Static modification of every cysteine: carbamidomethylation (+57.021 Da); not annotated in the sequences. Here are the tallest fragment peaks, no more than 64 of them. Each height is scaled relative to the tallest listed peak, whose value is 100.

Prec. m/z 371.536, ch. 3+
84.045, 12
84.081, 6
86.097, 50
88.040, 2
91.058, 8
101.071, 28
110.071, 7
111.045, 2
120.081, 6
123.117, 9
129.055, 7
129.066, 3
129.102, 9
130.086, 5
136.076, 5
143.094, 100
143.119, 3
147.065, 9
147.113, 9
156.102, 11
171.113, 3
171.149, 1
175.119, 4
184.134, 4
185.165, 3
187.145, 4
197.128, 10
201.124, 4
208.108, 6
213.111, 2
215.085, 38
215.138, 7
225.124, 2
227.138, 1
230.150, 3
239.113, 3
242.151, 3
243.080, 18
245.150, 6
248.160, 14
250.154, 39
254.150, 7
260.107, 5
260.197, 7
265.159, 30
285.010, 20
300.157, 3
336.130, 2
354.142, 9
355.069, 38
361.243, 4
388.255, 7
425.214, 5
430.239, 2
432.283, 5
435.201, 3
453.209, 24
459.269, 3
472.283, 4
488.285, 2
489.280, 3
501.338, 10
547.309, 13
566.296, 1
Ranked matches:
1) HTDVLDAITK 0.99
Modifications: none
Bond coverage: 8 of 9
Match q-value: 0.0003
Observed mass: 1111.586 Da
What each peak is:
84.045, 12 "?"
84.081, 6 "imm K-17"
86.097, 50 "imm L/I"
88.040, 2 "imm D"
91.058, 8 "?"
101.071, 28 "?"
110.071, 7 "imm H"
111.045, 2 "?"
120.081, 6 "?"
123.117, 9 "?"
129.055, 7 "?"
129.066, 3 "?"
129.102, 9 "y1-18"
130.086, 5 "y1-17"
136.076, 5 "?"
143.094, 100 "?"
143.119, 3 "?"
147.065, 9 "?"
147.113, 9 "y1"
156.102, 11 "?"
171.113, 3 "?"
171.149, 1 "?"
175.119, 4 "?"
184.134, 4 "?"
185.165, 3 "?"
187.145, 4 "?"
197.128, 10 "?"
201.124, 4 "?"
208.108, 6 "?"
213.111, 2 "?"
215.085, 38 "?"
215.138, 7 "?"
225.124, 2 "?"
227.138, 1 "?"
230.150, 3 "y2-18"
239.113, 3 "b2"
242.151, 3 "?"
243.080, 18 "?"
245.150, 6 "?"
248.160, 14 "y2"
250.154, 39 "?"
254.150, 7 "?"
260.107, 5 "?"
260.197, 7 "?"
265.159, 30 "?"
285.010, 20 "?"
300.157, 3 "internal-LDA"
336.130, 2 "b3-18"
354.142, 9 "b3"
355.069, 38 "?"
361.243, 4 "y3"
388.255, 7 "?"
425.214, 5 "a4"
430.239, 2 "?"
432.283, 5 "y4"
435.201, 3 "b4-18"
453.209, 24 "b4"
459.269, 3 "?"
472.283, 4 "?"
488.285, 2 "?"
489.280, 3 "?"
501.338, 10 "?"
547.309, 13 "y5"
566.296, 1 "b5"

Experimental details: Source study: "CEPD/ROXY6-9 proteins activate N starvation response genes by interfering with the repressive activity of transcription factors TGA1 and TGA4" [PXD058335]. The sample was taken from Arabidopsis thaliana. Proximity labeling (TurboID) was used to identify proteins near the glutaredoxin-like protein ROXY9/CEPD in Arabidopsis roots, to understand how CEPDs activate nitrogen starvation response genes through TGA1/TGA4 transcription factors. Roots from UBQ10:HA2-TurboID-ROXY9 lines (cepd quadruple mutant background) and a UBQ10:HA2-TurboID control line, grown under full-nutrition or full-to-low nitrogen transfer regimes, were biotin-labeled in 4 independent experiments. Conditions of this sample: strain: Col-0; material: root; treatment: biotin 150 µM, 1 h; extract: streptavidin pull-down of biotinylated proteins. The digest was prepared with trypsin. Mass spectrometer used: Q Exactive HF. Note that fragments of known charge are reported as if singly charged.